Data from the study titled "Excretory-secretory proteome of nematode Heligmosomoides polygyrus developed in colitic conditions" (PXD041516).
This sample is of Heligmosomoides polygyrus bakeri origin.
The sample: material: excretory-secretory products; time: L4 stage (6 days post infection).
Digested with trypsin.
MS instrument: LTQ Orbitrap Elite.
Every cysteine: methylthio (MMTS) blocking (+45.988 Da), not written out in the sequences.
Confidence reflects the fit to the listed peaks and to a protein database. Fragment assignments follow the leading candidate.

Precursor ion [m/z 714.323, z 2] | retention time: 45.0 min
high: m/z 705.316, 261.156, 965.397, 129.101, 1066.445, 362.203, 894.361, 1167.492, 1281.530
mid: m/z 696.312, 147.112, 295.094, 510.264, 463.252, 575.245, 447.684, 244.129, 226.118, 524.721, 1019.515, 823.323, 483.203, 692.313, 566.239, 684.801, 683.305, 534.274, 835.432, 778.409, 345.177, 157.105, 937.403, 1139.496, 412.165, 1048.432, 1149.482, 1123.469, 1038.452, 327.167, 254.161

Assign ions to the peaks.
y1 +K: 147.112
y2 +N: 261.156
y3 +T: 362.203
y4 +T: 463.252
b2 +RP: 254.161
b7: 823.323
b7(2+): 412.165
b8 +A: 894.361
b8(2+): 447.684
b9 +A: 965.397
b9(2+): 483.203
b10 +T: 1066.445
b11 +T: 1167.492
b12 +N: 1281.530
y1-H2O: 129.101
y2-NH3: 244.129
y3-NH3: 345.177
b10-H2O: 1048.432
b10-H2O(2+): 524.721
b11-H2O: 1149.482
b11-H2O(2+): 575.245
a9: 937.403
a10: 1038.452
a11: 1139.496
parent-H2O(2+): 705.316

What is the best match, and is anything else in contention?
RPEYGCAAATTNK
ID confidence: 99%
Lower-ranked matches: n/a